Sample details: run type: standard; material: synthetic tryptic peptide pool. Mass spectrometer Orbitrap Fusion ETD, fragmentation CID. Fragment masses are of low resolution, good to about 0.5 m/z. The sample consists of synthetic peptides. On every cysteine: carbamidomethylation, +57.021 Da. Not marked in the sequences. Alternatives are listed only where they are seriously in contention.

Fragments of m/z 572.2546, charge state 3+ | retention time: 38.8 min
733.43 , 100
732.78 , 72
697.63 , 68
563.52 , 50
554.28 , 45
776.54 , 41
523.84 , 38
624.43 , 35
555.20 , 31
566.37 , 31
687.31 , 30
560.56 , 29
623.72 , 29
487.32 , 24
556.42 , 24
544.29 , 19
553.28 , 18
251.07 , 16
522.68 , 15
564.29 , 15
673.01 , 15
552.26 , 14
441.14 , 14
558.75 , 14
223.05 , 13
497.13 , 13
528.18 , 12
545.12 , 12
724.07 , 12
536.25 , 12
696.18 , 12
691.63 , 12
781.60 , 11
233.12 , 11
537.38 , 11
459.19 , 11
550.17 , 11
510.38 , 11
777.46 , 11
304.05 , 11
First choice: YSAFSLGYEFHAGHE
Confidence: 99%
Competing matches: none found
Mods: none
Elemental formula: C80H103N19O24
Calculated mass: 1713.7423 Da
Precursor error: -0.2 ppm
Matched intensity: 30%
Backbone bonds with an ion: 4 of 14
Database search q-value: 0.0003
Residues whose order the peaks leave open: A3-L6, G7-A12, G13-E15
Fragment matches:
523.84  y9^2
732.78  y13^2
776.54  y14^2
251.07  b2
687.31  b12^2
697.63  y12^2 or y6
566.37  precursor-H2O^3